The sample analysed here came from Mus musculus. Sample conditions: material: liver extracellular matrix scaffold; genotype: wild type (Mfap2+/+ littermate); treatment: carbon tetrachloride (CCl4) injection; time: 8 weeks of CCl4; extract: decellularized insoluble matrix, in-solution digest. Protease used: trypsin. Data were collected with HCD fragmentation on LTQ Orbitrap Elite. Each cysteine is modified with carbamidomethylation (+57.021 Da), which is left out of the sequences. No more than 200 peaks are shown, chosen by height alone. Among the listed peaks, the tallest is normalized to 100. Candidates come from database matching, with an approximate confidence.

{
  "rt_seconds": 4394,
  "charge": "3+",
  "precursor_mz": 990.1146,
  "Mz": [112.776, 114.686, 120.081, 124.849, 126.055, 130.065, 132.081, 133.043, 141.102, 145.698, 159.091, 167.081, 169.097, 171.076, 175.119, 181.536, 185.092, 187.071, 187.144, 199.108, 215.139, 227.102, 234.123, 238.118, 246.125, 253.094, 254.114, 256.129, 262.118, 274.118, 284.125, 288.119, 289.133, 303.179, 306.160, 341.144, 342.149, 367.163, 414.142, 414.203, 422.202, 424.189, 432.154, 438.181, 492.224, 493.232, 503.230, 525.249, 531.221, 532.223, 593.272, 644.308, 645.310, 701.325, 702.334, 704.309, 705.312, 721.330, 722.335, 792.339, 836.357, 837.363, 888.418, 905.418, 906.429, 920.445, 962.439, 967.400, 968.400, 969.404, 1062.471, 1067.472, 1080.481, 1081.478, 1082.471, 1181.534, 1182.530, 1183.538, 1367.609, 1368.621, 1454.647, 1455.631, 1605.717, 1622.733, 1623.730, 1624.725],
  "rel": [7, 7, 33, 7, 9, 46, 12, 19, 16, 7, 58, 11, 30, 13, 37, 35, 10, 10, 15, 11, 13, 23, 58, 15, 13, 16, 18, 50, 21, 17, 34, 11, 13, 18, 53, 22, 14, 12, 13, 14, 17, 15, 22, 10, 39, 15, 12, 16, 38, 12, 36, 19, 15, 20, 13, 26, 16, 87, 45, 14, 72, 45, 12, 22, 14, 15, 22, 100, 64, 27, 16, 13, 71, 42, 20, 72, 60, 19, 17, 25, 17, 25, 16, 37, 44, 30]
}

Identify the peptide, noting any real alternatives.
NFPSSCVLGPEGTPASWTLMDQTGEMR
Estimated probability: 0.99
Other candidates: none found

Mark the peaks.
- 175.119: y1 +R
- 306.160: y2 +M
- 492.224: y4 +GE
- 593.272: y5 +T
- 721.330: y6 +Q
- 836.357: y7 +D
- 967.400: y8 +M
- 1080.481: y9 +L
- 1181.534: y10 +T
- 1367.609: y11 +W
- 1454.647: y12 +S
- 1622.733: y14 +PA
- 262.118: b2 +NF
- 792.339: b7
- 905.418: b8 +L
- 962.439: b9 +G
- 289.133: y2-NH3
- 704.309: y6-NH3
- 1062.471: y9-H2O
- 1605.717: y14-NH3
- 234.123: a2
- 141.102: PA-CO internal
- 167.081: PS-H2O internal
- 169.097: PA internal
- 185.092: PS internal
- 187.071: EG internal
- 187.144: TL-CO internal
- 199.108: TP internal
- 215.139: TL internal
- 227.102: PE internal
- 238.118: GTP-H2O internal
- 246.125: SW-CO internal
- 256.129: GTP internal
- 274.118: SW internal
- 284.125: GPE internal
- 288.119: EGT internal
- 341.144: GPEG internal
- 432.154: PSSC internal
- 531.221: PSSCV internal
- 644.308: PSSCVL internal
- 120.081: F immonium
- 133.043: C(cam) immonium
- 159.091: W immonium
- 532.223: PSSCV internal+i
- 645.310: PSSCVL internal+i
- 705.312: y6-NH3+i
- 722.335: y6+i
- 837.363: y7+i
- 906.429: b8+i
- 968.400: y8+i
- 969.404: y8+2i
- 1081.478: y9+i
- 1182.530: y10+i
- 1183.538: y10+2i
- 1368.621: y11+i
- 1623.730: y14+i
- 1624.725: y14+2i

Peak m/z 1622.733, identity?
That peak, m/z 1622.733, is y14: the last 14 residues (PASWTLMDQTGEMR), charge 1+.

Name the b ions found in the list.
b2, b7, b8 and b9.

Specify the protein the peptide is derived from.
Glycine N-acyltransferase (Glyat, Q91XE0), residues 203 to 229.